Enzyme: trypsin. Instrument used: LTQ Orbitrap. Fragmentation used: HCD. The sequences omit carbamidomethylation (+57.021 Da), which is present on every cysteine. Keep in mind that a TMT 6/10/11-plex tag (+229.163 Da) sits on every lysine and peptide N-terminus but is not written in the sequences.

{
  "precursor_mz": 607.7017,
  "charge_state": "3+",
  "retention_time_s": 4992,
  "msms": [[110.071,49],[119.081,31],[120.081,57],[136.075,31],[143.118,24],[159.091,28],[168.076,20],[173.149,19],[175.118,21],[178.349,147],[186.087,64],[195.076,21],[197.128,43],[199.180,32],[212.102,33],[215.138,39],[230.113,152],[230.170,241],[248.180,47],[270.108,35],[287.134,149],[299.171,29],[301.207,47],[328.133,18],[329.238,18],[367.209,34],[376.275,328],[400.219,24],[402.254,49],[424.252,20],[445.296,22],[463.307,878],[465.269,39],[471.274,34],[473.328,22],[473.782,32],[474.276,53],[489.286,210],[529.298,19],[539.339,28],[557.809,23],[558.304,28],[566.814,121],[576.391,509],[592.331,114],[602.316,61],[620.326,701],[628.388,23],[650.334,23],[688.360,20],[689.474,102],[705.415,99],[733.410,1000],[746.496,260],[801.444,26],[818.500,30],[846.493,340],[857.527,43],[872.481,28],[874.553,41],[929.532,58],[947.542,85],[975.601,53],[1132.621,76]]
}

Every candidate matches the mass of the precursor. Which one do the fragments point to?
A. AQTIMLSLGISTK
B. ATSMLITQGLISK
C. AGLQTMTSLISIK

Candidate B, ATSMLITQGLISK.

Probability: 99%
Matched peaks: 376.275 -> y1 +K, 463.307 -> y2 +S, 576.391 -> y3 +I, 689.474 -> y4 +L, 746.496 -> y5 +G, 874.553 -> y6 +Q, 975.601 -> y7 +T, 301.207 -> b1 +A, 402.254 -> b2 +T, 489.286 -> b3 +S, 620.326 -> b4 +M, 733.410 -> b5 +L, 846.493 -> b6 +I, 947.542 -> b7 +T, 1132.621 -> b9 +QG, 445.296 -> y2-H2O, 857.527 -> y6-NH3, 471.274 -> b3-H2O, 602.316 -> b4-H2O, 929.532 -> b7-H2O, 592.331 -> a4, 705.415 -> a5, 818.500 -> a6, 186.087 -> internal-QG, 197.128 -> internal-IT-H2O, 212.102 -> internal-TQ-H2O, 215.138 -> internal-IT, 230.113 -> internal-TQ, 287.134 -> internal-TQG, 299.171 -> internal-QGL, 400.219 -> internal-ITQG, 230.170 -> intact tag